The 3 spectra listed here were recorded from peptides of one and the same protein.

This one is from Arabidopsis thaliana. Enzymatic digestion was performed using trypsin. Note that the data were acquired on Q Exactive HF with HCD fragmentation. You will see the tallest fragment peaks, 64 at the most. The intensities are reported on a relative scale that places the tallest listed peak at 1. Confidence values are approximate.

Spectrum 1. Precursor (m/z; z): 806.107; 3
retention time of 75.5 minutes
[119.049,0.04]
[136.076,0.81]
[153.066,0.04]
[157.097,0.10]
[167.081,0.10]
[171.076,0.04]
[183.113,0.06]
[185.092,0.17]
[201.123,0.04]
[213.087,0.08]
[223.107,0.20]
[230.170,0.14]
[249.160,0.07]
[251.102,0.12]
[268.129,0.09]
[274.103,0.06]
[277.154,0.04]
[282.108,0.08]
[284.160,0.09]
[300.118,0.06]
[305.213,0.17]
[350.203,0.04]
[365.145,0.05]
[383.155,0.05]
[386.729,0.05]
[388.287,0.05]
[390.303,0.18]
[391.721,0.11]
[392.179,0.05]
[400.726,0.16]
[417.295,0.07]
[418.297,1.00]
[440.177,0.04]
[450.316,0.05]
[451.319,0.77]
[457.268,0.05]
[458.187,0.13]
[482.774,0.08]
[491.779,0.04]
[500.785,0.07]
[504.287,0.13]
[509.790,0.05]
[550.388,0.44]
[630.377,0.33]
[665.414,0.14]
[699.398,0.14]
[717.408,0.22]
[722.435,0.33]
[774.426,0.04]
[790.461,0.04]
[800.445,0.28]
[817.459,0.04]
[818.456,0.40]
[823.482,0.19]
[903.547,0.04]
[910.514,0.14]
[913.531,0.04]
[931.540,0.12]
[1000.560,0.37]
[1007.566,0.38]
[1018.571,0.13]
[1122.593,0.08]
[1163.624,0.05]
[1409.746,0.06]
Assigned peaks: y1 = 451.319, y2 = 550.388, y3 = 665.414, y4 = 722.435, y5 = 823.482, y6 = 910.514, y7 = 1007.566, y7++ = 504.287, y8 = 1122.593, b1 = 418.297, b3 = 630.377, b4 = 717.408, b5 = 818.456, b6 = 931.540, b7 = 1018.571, b10 = 1409.746, b4-H2O = 699.398, b6-H2O = 913.531, b7-H2O = 1000.560, b8-H2O = 1163.624, a1 = 390.303, a5 = 790.461, a6 = 903.547, internal PS-CO = 157.097, internal PS-H2O = 167.081, internal LS-H2O = 183.113, internal PS = 185.092, internal LS = 201.123, internal PD = 213.087, internal SY-CO = 223.107, internal YL-CO = 249.160, internal SY = 251.102, internal TGD = 274.103, internal YL = 277.154, internal PDS-H2O = 282.108, internal PDS = 300.118, internal YLD = 392.179, internal PSTGD = 458.187, Y immonium = 136.076, whole tag = 305.213
Ranked matches:
- (+304.21)-LPDSTLSYLDPSTGDVK(+304.21) - 99%

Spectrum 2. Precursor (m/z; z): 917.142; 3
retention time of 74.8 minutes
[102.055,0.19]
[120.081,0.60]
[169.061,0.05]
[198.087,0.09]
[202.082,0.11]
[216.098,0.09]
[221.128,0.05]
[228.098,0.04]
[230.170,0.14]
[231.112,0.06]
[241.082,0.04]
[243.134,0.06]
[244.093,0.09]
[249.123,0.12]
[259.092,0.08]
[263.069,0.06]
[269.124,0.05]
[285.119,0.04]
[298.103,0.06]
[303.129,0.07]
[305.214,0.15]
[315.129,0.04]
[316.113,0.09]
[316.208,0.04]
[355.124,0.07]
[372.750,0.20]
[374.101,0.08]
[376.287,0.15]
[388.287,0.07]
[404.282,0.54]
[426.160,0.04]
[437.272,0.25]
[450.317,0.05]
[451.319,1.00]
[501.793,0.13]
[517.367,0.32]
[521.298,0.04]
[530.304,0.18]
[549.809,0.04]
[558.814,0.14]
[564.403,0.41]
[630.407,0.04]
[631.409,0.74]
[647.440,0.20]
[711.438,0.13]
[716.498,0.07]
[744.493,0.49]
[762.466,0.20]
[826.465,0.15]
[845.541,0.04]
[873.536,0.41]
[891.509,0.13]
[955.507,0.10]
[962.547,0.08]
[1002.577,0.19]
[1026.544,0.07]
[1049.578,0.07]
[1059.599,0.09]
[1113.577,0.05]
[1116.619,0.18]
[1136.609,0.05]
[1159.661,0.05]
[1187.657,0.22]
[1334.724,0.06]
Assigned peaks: y1 = 451.319, y2 = 564.403, y3 = 711.438, y4 = 826.465, y5 = 955.507, y6 = 1026.544, y7 = 1113.577, b1 = 404.282, b2 = 517.367, b3 = 631.409, b4 = 744.493, b5 = 873.536, b6 = 1002.577, b7 = 1059.599, b8 = 1116.619, b9 = 1187.657, b10 = 1334.724, y3-CH4SO = 647.440, y4-CH4SO = 762.466, y5-CH4SO = 891.509, y6-CH4SO = 962.547, y7-CH4SO = 1049.578, y8-CH4SO = 1136.609, a1 = 376.287, a4 = 716.498, a5 = 845.541, a9 = 1159.661, internal TN-H2O = 198.087, internal NS = 202.082, internal TN = 216.098, internal FT-CO = 221.128, internal FT-H2O = 231.112, internal EE-H2O = 241.082, internal LE = 243.134, internal EGG = 244.093, internal FT = 249.123, internal EE = 259.092, internal DM(+15.99) = 263.069, internal TNS-H2O = 285.119, internal EEG-H2O = 298.103, internal TNS = 303.129, internal EGGA = 315.129, internal EEG = 316.113, E immonium = 102.055, F immonium = 120.081, whole tag = 305.214
Ranked matches:
- (+304.21)-VLNLEEGGAFTNSSAEDM(+15.99)LK(+304.21) - 99%

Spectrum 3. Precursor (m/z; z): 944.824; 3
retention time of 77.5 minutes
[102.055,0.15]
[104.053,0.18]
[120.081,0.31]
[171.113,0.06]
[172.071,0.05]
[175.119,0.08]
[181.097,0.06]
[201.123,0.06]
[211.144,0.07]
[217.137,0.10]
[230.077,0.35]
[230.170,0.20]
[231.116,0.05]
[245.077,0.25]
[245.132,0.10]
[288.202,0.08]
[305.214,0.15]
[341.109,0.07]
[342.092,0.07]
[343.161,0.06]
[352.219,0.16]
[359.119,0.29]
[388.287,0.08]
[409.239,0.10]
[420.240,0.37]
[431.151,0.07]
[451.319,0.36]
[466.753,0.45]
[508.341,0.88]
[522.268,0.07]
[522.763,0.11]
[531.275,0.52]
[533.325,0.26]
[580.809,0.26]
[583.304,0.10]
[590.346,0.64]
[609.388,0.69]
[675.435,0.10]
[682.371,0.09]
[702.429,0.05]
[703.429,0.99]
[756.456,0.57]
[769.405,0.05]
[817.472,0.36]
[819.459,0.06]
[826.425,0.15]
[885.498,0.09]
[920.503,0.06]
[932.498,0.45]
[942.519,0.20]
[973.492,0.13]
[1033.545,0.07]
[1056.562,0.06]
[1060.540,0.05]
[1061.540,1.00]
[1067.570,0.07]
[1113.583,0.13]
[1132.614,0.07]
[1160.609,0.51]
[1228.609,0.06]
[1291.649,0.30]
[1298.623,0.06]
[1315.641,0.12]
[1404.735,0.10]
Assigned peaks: y1 = 451.319, y2 = 508.341, y3 = 609.388, y4 = 756.456, y5 = 885.498, y6 = 942.519, y7 = 1056.562, y8 = 1113.583, y9 = 1228.609, y10 = 1315.641, b1 = 420.240, b2 = 533.325, b3 = 590.346, b4 = 703.429, b5 = 817.472, b6 = 932.498, b7 = 1061.540, b8 = 1160.609, b9 = 1291.649, b10 = 1404.735, y10-NH3 = 1298.623, a4 = 675.435, a7 = 1033.545, a8 = 1132.614, internal LG = 171.113, internal GN = 172.071, internal LS = 201.123, internal ML-CO = 217.137, internal ND = 230.077, internal VM = 231.116, internal DE = 245.077, internal ML = 245.132, internal NDE-H2O = 341.109, internal IND = 343.161, internal NDE = 359.119, E immonium = 102.055, M immonium = 104.053, F immonium = 120.081, whole tag = 305.214
Ranked matches:
- (+304.21)-DLGINDEVMLLSDGNGEFTGK(+304.21) - 99%

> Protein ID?
Peroxiredoxin-2E, chloroplastic (PRXIIE, Q949U7).

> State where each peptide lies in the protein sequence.
LPDSTLSYLDPSTGDVK (79-95), DLGINDEVMLLSDGNGEFTGK (161-181), VLNLEEGGAFTNSSAEDMLK (213-232).

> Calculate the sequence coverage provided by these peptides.
Covered: 58 of 234 residues = 25%.